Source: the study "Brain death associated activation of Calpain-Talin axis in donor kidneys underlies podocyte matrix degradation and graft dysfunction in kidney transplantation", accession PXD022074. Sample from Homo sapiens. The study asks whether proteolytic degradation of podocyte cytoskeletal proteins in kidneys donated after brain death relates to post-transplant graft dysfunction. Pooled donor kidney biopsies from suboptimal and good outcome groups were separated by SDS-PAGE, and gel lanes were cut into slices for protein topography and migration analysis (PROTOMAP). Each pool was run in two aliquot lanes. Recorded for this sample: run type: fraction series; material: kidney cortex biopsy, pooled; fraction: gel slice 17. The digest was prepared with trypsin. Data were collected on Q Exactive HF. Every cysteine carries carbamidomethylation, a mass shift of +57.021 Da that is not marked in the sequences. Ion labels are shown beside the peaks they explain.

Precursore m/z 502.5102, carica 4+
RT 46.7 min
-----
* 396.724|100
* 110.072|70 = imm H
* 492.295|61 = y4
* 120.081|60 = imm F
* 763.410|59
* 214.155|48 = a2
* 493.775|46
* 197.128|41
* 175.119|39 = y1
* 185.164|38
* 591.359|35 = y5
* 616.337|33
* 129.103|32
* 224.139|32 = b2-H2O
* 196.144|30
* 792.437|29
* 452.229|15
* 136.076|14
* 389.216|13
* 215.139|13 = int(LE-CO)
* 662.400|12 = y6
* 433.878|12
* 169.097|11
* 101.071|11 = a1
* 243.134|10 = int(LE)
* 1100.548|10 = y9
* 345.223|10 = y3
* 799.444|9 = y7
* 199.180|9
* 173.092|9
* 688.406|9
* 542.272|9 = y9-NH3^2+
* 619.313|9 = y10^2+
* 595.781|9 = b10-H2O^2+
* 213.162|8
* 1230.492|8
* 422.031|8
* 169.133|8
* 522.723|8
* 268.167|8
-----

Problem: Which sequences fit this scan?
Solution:
1) QLLEASQHWDHAVFVAR (99%)